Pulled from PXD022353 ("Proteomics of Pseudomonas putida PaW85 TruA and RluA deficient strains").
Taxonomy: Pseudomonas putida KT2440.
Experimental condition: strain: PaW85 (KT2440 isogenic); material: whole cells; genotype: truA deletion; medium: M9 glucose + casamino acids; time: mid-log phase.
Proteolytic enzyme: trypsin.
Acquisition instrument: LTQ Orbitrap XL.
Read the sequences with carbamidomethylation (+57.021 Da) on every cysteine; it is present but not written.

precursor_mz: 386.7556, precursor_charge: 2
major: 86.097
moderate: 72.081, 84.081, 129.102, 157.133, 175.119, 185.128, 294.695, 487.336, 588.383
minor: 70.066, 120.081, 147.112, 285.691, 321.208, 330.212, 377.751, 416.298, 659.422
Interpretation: LATARLK
ID confidence: 50%
Alternative assignments: IATARLK - 50%
Mass alone cannot separate the I and L versions.
Fragment assignments (first sequence): {"immonium L/I": 86.097, "y5": 588.383, "a2": 157.133, "y5++": 294.695, "y1-H2O": 129.102, "b2": 185.128, "immonium K-NH3": 84.081, "y4": 487.336, "parent-H2O++": 377.751, "y6++": 330.212, "y1": 147.112, "y6": 659.422, "y5-H2O++": 285.691, "y3": 416.298, "y6-H2O++": 321.208}